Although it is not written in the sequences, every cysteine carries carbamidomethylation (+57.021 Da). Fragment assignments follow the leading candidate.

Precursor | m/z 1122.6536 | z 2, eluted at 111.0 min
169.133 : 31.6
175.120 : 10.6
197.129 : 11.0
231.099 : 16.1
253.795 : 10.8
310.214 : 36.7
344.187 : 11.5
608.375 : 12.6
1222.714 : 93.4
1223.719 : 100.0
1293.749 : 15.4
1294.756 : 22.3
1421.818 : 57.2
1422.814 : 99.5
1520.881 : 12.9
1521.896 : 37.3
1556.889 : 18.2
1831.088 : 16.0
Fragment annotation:
ion	m/z
y12+i	1223.719
y12	1222.714
y15	1421.818
PVL internal	310.214
y13+i	1294.756
b2	231.099
y13	1293.749
y16	1520.881
b3	344.187
y1	175.120
Ranked matches:
1. TELAPVLVGAAPLSPADVVAVVR (0.90)
PTMs: none
Calculated mass: 2243.2889 Da
Error: +1.7 ppm
Intensity explained: 61%
Protein: Histidine ammonia-lyase (hutH, A0AAJ6ANP9)
Neutral mass: 2243.293 Da

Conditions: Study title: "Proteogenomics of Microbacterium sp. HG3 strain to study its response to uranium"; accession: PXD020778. Source organism: Microbacterium sp. The sample: strain: HG3. Protease used: trypsin. MS instrument: Q Exactive HF.